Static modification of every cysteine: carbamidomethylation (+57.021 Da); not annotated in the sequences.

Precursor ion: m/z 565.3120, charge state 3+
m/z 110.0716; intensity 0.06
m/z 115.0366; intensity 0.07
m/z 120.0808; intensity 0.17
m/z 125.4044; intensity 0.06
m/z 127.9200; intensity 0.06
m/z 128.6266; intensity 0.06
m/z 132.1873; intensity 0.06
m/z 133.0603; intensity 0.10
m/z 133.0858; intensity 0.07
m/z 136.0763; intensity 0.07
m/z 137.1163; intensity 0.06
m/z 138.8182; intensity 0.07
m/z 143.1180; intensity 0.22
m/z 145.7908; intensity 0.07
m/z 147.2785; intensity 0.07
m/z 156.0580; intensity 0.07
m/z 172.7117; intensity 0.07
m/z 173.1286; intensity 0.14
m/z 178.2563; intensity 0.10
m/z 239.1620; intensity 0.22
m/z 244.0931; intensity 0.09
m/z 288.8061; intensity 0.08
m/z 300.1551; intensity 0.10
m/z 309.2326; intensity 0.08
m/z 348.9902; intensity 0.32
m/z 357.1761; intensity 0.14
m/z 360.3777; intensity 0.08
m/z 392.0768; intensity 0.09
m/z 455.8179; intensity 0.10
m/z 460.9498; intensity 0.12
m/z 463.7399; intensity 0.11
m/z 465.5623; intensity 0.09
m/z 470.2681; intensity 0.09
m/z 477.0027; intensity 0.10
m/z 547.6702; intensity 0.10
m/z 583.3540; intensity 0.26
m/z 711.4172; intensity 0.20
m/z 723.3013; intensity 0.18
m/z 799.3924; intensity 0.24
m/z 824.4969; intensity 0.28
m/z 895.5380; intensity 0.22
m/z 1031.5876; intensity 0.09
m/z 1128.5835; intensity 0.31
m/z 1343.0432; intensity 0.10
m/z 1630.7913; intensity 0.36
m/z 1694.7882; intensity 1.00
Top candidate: DQLSLGNAALQITDVK[+8.0142]
Certainty: fairly confident, 90%
Mods: a heavy SILAC label on K16
Molecular formula: C66[13C]6H124N18[15N]2O26
Mass error: +0.2 ppm
Explained intensity: 23%
Bond coverage: 7 of 15
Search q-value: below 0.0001
From protein: Programmed cell death 1 ligand 1 (CD274, Q9NZQ7)
Location: 90-105
Protein's organism: Homo sapiens
Measured neutral mass: 1692.914 Da
Peak identities:
m/z 110.0716; intensity 0.06; id ?
m/z 115.0366; intensity 0.07; id ?
m/z 120.0808; intensity 0.17; id ?
m/z 125.4044; intensity 0.06; id ?
m/z 127.9200; intensity 0.06; id ?
m/z 128.6266; intensity 0.06; id ?
m/z 132.1873; intensity 0.06; id ?
m/z 133.0603; intensity 0.10; id ?
m/z 133.0858; intensity 0.07; id ?
m/z 136.0763; intensity 0.07; id ?
m/z 137.1163; intensity 0.06; id y1-H2O
m/z 138.8182; intensity 0.07; id ?
m/z 143.1180; intensity 0.22; id ?
m/z 145.7908; intensity 0.07; id ?
m/z 147.2785; intensity 0.07; id ?
m/z 156.0580; intensity 0.07; id ?
m/z 172.7117; intensity 0.07; id ?
m/z 173.1286; intensity 0.14; id ?
m/z 178.2563; intensity 0.10; id ?
m/z 239.1620; intensity 0.22; id ?
m/z 244.0931; intensity 0.09; id b2
m/z 288.8061; intensity 0.08; id ?
m/z 300.1551; intensity 0.10; id ?
m/z 309.2326; intensity 0.08; id ?
m/z 348.9902; intensity 0.32; id ?
m/z 357.1761; intensity 0.14; id b3
m/z 360.3777; intensity 0.08; id ?
m/z 392.0768; intensity 0.09; id ?
m/z 455.8179; intensity 0.10; id ?
m/z 460.9498; intensity 0.12; id ?
m/z 463.7399; intensity 0.11; id ?
m/z 465.5623; intensity 0.09; id ?
m/z 470.2681; intensity 0.09; id y4
m/z 477.0027; intensity 0.10; id ?
m/z 547.6702; intensity 0.10; id ?
m/z 583.3540; intensity 0.26; id y5
m/z 711.4172; intensity 0.20; id y6
m/z 723.3013; intensity 0.18; id ?
m/z 799.3924; intensity 0.24; id b8
m/z 824.4969; intensity 0.28; id y7
m/z 895.5380; intensity 0.22; id y8
m/z 1031.5876; intensity 0.09; id ?
m/z 1128.5835; intensity 0.31; id ?
m/z 1343.0432; intensity 0.10; id ?
m/z 1630.7913; intensity 0.36; id ?
m/z 1694.7882; intensity 1.00; id ?

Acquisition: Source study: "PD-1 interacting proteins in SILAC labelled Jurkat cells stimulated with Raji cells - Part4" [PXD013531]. The sample derives from Homo sapiens. Sample conditions: strain: Jurkat T cells with heavy-labelled Raji B cells; material: PD-1-OST affinity-purified complexes from cell lysate; extract: Strep-Tactin affinity purification. Protease: trypsin. Data acquired on Orbitrap Fusion Lumos. Processing: isotope clusters collapsed and converted to charge 1; other peaks left as measured.